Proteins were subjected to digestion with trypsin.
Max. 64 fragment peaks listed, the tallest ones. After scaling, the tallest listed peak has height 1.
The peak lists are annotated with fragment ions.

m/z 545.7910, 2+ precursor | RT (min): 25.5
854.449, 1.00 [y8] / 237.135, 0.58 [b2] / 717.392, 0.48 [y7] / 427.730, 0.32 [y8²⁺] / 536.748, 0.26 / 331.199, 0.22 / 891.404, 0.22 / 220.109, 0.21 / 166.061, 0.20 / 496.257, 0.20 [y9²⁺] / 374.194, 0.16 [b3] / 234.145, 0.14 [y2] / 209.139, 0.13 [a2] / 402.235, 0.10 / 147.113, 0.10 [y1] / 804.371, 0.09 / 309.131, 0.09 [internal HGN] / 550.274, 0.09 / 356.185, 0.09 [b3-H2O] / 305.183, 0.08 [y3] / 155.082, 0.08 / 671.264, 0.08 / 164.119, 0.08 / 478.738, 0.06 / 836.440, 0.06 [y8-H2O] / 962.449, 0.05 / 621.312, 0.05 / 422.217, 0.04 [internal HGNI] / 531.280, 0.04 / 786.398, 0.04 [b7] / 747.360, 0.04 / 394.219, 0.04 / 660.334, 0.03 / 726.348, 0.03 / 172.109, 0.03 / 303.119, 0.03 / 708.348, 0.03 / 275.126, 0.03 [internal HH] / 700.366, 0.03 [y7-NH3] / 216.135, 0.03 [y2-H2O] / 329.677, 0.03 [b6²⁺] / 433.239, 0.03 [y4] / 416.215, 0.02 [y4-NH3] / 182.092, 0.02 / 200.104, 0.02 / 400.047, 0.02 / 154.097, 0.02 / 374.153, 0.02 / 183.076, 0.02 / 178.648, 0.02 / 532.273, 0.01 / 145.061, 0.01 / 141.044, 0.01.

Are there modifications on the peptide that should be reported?
No, none.

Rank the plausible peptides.
VHHGNIQASK
Probability correct: 0.99
Probably co-isolated: QASGSEEAPSK (2+), giving b2 200.10, y3 331.20, y4 402.24, y5 531.28, y8 804.37, y9 891.40, y10 962.45